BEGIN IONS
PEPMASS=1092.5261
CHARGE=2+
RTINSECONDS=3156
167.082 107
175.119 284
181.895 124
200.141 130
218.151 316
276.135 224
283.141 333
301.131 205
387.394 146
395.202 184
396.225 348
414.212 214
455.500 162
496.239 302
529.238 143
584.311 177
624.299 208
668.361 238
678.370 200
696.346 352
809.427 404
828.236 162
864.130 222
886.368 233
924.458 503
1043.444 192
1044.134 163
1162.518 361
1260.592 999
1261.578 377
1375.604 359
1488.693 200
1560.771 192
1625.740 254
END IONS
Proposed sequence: GPQLYHLDPSGTFFQYDAK, 99%
PTMs: none; Chemical formula: C102H142N24O30; Share of listed intensity explained: 63%; Backbone bonds with an ion: 9 of 18; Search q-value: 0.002; Neutral mass: 2183.038 Da
Assigned peaks: y2 218.151, y4 496.239, y5 624.299, y11 1260.592, y12 1375.604, y13 1488.693, y14 1625.740, b3 283.141, b4 396.225, b6 696.346, b7 809.427, b8 924.458, b14 1560.771, y2-18 200.141, int. FQ 276.135, int. YH 301.131, int. LYH 414.212, int. YHLD 529.238

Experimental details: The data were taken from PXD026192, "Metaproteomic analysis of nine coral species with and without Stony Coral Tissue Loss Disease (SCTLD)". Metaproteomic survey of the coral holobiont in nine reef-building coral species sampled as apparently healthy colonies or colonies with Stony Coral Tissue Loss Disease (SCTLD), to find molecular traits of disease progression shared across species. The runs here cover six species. Sample conditions: organism: Pseudodiploria clivosa; material: coral nubbin (tissue with skeleton). enzyme=trypsin. Instrument: Orbitrap Fusion Lumos.